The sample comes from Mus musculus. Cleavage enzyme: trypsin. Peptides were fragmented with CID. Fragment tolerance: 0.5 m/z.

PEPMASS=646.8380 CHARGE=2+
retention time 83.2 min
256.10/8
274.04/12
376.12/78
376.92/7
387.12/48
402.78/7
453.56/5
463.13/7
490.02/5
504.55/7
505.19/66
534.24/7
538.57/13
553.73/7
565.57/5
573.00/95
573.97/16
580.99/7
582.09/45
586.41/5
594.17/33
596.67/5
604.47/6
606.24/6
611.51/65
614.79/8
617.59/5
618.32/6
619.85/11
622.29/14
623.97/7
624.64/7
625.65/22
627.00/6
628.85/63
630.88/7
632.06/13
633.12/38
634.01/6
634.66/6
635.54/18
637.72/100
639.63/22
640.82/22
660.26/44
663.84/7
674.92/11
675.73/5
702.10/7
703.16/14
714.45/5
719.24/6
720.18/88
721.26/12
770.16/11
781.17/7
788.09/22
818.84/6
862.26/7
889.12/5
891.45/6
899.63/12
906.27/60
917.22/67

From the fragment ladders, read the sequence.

The precursor is at m/z 646.8380, its charge is 2+, and its neutral mass is 1291.661 Da.

The y ions, taken from the C-terminus, build up from water plus a proton (19.018):
y1 376.12: +357.10 = K(+229.16)
y2 505.19: +129.07 = E
y3 633.12: +127.93 = Q
y4 720.18: +87.06 = S
y5 906.27: +186.09 = W
Last y -> MH+ (whole peptide): 386.40 = an unresolved gap

b series, reading in from the N-terminus, initial value a proton (1.007):
b(n) 274.04: +273.03 = a gap (could be C(+57.02) + L/I, or S + W, in either order)
b(n) 387.12: +113.08 = L/I
b(n) 573.00: +185.88 = W
b(n) 660.26: +87.26 = S
b(n) 788.09: +127.83 = Q
b(n) 917.22: +129.13 = E
Taking water and the last b ion from MH+ leaves 357.44 = K(+229.16)

Sequence with mass gaps: <gap 273.03>LWSQEK(tmt). L = Leu or Ile.

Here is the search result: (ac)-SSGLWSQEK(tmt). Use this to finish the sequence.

(ac)-SSG weighs 273.096, for the gap of 273.03.
Calculated mass 1291.661 Da; observed 1291.661 Da.

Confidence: firm, 99%
Peak assignments: 637.72 [prec-H2O++]; 573.00 [b5]; 720.18 [y4]; 376.12 [y1]; 917.22 [b8]; 505.19 [y2]; 906.27 [y5]; 387.12 [b4]; 582.09 [y8++]; 660.26 [b6]; 633.12 [y3]; 788.09 [b7]; 573.97 [b5 iso1]; 703.16 [y4-NH3]; 538.57 [y7++]; 721.26 [y4 iso1]; 274.04 [b3]; 770.16 [b7-H2O]; 256.10 [b3-H2O]; 376.92 [y1 iso1]; 634.01 [y3 iso1]